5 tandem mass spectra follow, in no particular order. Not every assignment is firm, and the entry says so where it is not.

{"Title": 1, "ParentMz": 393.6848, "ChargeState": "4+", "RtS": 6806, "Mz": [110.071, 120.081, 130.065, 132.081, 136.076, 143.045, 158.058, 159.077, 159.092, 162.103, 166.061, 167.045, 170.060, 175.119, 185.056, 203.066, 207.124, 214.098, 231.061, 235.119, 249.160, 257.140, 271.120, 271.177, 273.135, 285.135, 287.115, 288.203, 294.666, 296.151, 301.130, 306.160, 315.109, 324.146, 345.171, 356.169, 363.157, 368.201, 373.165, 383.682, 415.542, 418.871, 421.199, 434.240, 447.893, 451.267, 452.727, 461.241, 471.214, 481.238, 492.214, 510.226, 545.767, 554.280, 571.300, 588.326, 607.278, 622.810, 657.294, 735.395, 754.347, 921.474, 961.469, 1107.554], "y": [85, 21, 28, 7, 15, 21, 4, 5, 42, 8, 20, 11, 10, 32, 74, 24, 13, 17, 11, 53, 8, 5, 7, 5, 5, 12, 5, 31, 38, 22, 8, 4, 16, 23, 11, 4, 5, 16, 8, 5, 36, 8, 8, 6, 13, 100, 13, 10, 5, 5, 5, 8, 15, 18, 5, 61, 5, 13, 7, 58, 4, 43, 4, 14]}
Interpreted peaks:
- 175.119: y1 +R
- 288.203: y2 +L
- 451.267: y3 +Y
- 588.326: y4 +H
- 294.666: y4(2+)
- 735.395: y5 +F
- 368.201: y5(2+)
- 921.474: y6 +W
- 461.241: y6(2+)
- 1107.554: y7 +W
- 554.280: y7(2+)
- 622.810: y8(2+) +H
- 415.542: y8(3+)
- 447.893: y9(3+) +P
- 231.061: b2 +DD
- 271.177: y2-NH3
- 434.240: y3-NH3
- 571.300: y4-NH3
- 452.727: y6-NH3(2+)
- 545.767: y7-NH3(2+)
- 203.066: a2
- 207.124: int(PH-CO)
- 235.119: int(PH)
- 257.140: int(FH-CO)
- 273.135: int(HY-CO)
- 285.135: int(FH)
- 296.151: int(HW-CO)
- 301.130: int(HY)
- 324.146: int(HW)
- 345.171: int(WW-CO)
- 373.165: int(WW)
- 421.199: int(PHW)
- 471.214: int(WFH)
- 510.226: int(HWW)
- 607.278: int(PHWW)
- 657.294: int(HWWF)
- 754.347: int(PHWWF)
- 110.071: H immonium
- 120.081: F immonium
- 136.076: Y immonium
- 159.092: W immonium
Top hit: DDPHWWFHYLR
ID confidence: 0.99
Species: Homo sapiens

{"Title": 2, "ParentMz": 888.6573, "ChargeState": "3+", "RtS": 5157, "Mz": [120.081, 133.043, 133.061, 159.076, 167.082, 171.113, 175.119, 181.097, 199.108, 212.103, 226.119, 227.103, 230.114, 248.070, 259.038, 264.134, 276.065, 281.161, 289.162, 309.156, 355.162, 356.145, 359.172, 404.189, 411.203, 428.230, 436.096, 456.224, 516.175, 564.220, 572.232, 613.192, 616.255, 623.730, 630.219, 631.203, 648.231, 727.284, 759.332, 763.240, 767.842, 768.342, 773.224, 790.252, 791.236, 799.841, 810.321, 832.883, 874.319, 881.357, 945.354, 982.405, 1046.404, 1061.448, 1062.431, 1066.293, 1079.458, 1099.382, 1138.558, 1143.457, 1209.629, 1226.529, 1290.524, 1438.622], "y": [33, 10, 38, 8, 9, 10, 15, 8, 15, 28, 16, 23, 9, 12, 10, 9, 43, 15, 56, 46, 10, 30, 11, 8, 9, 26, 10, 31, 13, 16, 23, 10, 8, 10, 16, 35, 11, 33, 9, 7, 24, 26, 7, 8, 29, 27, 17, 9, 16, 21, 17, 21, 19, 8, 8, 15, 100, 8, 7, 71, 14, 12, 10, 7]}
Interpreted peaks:
- 175.119: y1 +R
- 289.162: y2 +N
- 404.189: y3 +D
- 564.220: y4 +C(cam)
- 727.284: y5 +Y
- 874.319: y6 +M(ox)
- 945.354: y7 +A
- 1046.404: y8 +T
- 1143.457: y9 +P
- 572.232: y9(2+)
- 1290.524: y10 +F
- 799.841: y13(2+) +PPN
- 276.065: b2 +DC(cam)
- 631.203: b5 +PQ(deam)E
- 791.236: b6 +C(cam)
- 1066.293: b8 +DC(cam)
- 810.321: y6-CH4SO
- 881.357: y7-CH4SO
- 982.405: y8-CH4SO
- 1079.458: y9-CH4SO
- 1226.529: y10-CH4SO
- 767.842: y13-CH4SO(2+)
- 613.192: b5-H2O
- 773.224: b6-H2O
- 248.070: a2
- 763.240: a6
- 309.156: int(PPN)
- 356.145: int(PQ(deam)E)
- 359.172: int(PNF)
- 436.096: int(C(cam)DC(cam))
- 456.224: int(PPNF)
- 516.175: int(C(cam)PQ(deam)E)
- 120.081: F immonium
- 133.043: C(cam) immonium
- 768.342: y13-CH4SO(2+) M+1
Top hit: DC(cam)PQ(deam)EC(cam)DC(cam)PPNFPTAM(ox)YC(cam)DNR
ID confidence: 0.90
Species: Homo sapiens

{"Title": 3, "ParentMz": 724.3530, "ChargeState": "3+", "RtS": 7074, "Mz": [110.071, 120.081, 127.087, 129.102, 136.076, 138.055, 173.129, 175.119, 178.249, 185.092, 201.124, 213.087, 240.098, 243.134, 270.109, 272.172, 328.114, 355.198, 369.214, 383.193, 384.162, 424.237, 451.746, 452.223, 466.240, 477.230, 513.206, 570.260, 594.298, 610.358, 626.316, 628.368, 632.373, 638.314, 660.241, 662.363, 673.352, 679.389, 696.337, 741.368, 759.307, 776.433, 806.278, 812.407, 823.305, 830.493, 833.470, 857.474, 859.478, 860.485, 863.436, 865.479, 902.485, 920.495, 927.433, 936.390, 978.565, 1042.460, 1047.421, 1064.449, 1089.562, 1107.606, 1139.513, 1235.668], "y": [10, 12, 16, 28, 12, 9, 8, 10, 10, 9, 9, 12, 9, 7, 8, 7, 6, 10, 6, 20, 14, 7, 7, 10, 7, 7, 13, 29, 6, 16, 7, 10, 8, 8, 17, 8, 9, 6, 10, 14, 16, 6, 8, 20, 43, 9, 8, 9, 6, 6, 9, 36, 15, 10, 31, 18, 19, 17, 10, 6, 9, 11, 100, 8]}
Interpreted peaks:
- 384.162: y3 +HNN
- 513.206: y4 +E
- 660.241: y5 +M(ox)
- 823.305: y6 +Y
- 936.390: y7 +L
- 1064.449: y8 +Q
- 610.358: b6
- 865.479: b9 +PSA
- 978.565: b10 +L
- 1107.606: b11 +E
- 1235.668: b12 +Q
- 759.307: y6-CH4SO
- 806.278: y6-NH3
- 1047.421: y8-NH3
- 776.433: b8-H2O
- 424.237: b9-H2O(2+)
- 270.109: int(PDG)
- 355.198: int(GLPS)
- 369.214: int(LPSA)
- 383.193: int(PDGL)
- 626.316: int(PSALEQ)
- 110.071: H immonium
- 136.076: Y immonium
Top hit: KVPDGLPSALEQLYM(ox)EHNN
ID confidence: 0.99
Species: Homo sapiens

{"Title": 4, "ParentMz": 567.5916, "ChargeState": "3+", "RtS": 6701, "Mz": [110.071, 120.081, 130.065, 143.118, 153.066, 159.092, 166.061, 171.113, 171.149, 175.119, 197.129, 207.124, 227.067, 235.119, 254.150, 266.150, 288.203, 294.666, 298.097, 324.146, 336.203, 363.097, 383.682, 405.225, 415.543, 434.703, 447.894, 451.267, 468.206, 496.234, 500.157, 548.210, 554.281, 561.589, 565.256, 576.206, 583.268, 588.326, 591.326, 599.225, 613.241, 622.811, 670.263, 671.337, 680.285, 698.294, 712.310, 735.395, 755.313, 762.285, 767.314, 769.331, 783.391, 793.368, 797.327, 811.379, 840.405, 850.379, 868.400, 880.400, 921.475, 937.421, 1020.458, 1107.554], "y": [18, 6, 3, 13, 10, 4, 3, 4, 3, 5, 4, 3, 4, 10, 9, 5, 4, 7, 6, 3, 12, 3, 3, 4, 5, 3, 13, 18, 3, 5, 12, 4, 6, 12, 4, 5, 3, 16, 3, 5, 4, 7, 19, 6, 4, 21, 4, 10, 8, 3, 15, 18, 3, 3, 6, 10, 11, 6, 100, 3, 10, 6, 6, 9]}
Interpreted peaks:
- 175.119: y1 +R
- 288.203: y2 +L
- 451.267: y3 +Y
- 588.326: y4 +H
- 294.666: y4(2+)
- 735.395: y5 +F
- 921.475: y6 +W
- 1107.554: y7 +W
- 554.281: y7(2+)
- 622.811: y8(2+) +H
- 671.337: y9(2+) +P
- 447.894: y9(3+)
- 227.067: b2-H2O
- 576.206: b5-H2O
- 762.285: b6-H2O
- 561.589: p-H2O(3+)
- 110.071: H immonium
- 120.081: F immonium
- 159.092: W immonium
Top hit: EDDPHWWFHYLR
ID confidence: 0.99
Species: Homo sapiens

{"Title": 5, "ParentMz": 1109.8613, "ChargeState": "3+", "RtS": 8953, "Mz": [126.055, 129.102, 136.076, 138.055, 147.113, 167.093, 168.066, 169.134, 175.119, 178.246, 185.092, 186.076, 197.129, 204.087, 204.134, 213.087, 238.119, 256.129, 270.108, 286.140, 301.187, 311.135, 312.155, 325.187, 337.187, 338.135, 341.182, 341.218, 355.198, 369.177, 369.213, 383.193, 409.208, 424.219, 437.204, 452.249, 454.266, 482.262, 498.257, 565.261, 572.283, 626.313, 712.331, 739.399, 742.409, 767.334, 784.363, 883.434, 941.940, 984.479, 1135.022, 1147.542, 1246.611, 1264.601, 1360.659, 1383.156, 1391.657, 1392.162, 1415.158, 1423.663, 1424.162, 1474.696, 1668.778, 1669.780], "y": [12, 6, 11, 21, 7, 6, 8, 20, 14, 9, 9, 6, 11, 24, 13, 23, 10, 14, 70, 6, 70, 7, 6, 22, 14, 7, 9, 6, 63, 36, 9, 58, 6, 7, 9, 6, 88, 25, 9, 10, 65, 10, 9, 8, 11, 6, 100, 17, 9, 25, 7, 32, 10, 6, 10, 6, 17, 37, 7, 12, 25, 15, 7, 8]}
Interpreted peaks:
- 175.119: y1 +R
- 572.283: y4 +SYF
- 784.363: y6 +PD
- 883.434: y7 +V
- 984.479: y8 +T
- 1147.542: y9 +Y
- 1246.611: y10 +V
- 1360.659: y11 +N
- 1474.696: y12 +N
- 1668.778: y13 +H(cam)
- 1423.663: y23(2+)
- 197.129: b2 +VP
- 312.155: b3 +D
- 369.177: b4 +G
- 482.262: b5 +L
- 767.334: y6-NH3
- 1391.657: y23-CH4SO(2+)
- 1415.158: y23-NH3(2+)
- 169.134: a2
- 341.182: a4
- 454.266: a5
- 238.119: int(PSA-H2O)
- 256.129: int(PSA)
- 270.108: int(PDG)
- 286.140: int(DGL)
- 355.198: int(GLPS)
- 369.213: int(LPSA)
- 383.193: int(PDGL)
- 498.257: int(PSALE)
- 626.313: int(PSALEQ)
- 136.076: Y immonium
- 1392.162: y23-CH4SO(2+) M+1
- 1424.162: y23(2+) M+1
- 1669.780: y13 M+1
Top hit: VPDGLPSALEQLYM(ox)EH(cam)NNVYTVPDSYFR
ID confidence: 0.65
Competing matches: VPDGLP(ox)SALEQLYMEH(cam)NNVYTVPDSYFR, 0.20; other, 0.15
The doubt is over which residue is modified.
Species: Homo sapiens

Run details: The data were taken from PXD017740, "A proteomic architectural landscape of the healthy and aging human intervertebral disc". The analysed material came from Homo sapiens. Conditions of this sample: material: intervertebral disc; extract: 4M guanidine hydrochloride extract, tryptic peptides; fraction: high pH reversed-phase fraction 2. Enzyme: trypsin. How were the spectra acquired? On Orbitrap Fusion Lumos, using HCD.